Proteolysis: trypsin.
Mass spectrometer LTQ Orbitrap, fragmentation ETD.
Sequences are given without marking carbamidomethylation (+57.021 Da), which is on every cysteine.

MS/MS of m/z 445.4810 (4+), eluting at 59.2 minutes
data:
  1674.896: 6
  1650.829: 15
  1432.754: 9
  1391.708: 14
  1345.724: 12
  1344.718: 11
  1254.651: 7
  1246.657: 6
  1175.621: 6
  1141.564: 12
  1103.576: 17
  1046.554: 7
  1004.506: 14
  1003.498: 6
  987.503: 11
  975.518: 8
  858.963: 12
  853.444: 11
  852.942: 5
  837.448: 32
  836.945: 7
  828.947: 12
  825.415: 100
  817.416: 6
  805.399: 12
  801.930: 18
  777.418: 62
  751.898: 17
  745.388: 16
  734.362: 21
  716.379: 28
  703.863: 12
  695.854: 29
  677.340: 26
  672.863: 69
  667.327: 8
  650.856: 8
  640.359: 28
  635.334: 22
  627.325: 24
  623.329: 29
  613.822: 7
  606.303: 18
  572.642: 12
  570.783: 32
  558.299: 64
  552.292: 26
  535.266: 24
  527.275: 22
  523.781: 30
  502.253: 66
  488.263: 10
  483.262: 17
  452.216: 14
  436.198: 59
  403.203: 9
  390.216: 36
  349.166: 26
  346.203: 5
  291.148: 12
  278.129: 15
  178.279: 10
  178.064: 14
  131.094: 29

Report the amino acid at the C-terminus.
Lysine (K).

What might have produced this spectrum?
* CIVHIHTPAGAAVSAM(ox)K	99%

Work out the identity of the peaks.
c16++ = 825.415; c13++ = 672.863; z11++ = 502.253; c6 = 777.418; z4 = 436.198; c3 = 390.216; z12++ = 570.783; c9++ = 523.781; c12++ = 623.329; z1 = 131.094; z14++ = 695.854; c5 = 640.359; c14++ = 716.379; c10++ = 552.292; z3 = 349.166; z7 = 677.340; z13++ = 627.325; z5 = 535.266; c4 = 527.275; z8 = 734.362; z16++ = 801.930; z6 = 606.303; c15++ = 751.898; c10 = 1103.576; z15++ = 745.388; z2 = 278.129; z11+H = 1004.506; c1 = 178.064; z14+H = 1391.708; y4 = 452.216; z9 = 805.399; c13 isotope = 1345.724; c2 = 291.148; z12+H = 1141.564; c13 = 1344.718; c8++ = 488.263; z9++ = 403.203; c8 = 975.518; z13+H = 1254.651; c9 = 1046.554; z11 = 1003.498

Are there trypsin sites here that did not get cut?
Missed sites: 0.

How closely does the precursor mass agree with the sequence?
The m/z calculates to 445.4815, so the error is -1.0 ppm.

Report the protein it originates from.
Alpha-adducin (Add1, Q9QYC0), residues 236 to 252.

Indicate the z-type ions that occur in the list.
z1, z2, z3, z4, z5, z6, z7, z8, z9, z11, z12, z13, z14, z15 and z16.